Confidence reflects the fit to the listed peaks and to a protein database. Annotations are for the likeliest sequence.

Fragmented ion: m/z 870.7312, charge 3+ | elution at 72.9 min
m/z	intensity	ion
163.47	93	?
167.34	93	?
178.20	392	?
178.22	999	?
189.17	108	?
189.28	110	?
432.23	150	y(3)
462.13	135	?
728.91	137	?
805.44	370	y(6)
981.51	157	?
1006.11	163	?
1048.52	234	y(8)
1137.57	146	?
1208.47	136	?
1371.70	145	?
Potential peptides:
  VDGTC(+57.02)C(+57.02)YVTTYK(+114.04)DQPYLWAR: 60%

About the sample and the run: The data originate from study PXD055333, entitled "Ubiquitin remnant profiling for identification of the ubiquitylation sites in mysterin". In terms of species, the sample is from Homo sapiens. Proteins were digested with trypsin. Instrument: Orbitrap Fusion Lumos (fragmentation by HCD).